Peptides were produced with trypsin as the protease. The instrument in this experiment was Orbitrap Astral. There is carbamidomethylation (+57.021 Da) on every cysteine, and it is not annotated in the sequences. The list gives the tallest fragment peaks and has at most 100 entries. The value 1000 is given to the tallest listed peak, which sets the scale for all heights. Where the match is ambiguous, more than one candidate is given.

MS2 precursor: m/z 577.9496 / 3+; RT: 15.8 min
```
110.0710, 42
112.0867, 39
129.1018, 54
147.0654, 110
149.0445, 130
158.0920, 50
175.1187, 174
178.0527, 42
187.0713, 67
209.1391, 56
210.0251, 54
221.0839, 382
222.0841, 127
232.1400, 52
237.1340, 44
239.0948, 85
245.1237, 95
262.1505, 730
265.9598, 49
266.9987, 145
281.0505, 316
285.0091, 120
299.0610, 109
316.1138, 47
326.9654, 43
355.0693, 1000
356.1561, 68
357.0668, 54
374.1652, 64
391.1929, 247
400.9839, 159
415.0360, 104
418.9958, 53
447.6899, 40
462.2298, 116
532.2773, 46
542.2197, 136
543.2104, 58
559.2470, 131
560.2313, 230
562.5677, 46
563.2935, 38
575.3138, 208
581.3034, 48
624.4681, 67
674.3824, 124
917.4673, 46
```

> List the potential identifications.
HVVGSTSM[Oxidation]DQVLTEGR
Est. probability: 0.99

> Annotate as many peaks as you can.
110.0710 (immonium H), 112.0867 (immonium R-NH3), 158.0920 (y_1-NH3), 175.1187 (y_1), 209.1391 (a_2), 232.1400 (y_2), 237.1340 (b_2), 462.2298 (y_4), 563.2935 (b_6-H2O), 575.3138 (y_5), 581.3034 (b_6), 674.3824 (y_6), 917.4673 (y_8)

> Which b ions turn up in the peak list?
b2 and b6.

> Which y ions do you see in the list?
y1, y2, y4, y5, y6 and y8.

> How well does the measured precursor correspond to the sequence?
The m/z should be 577.9492 in theory, so the error is +0.7 ppm.

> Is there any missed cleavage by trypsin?
Zero.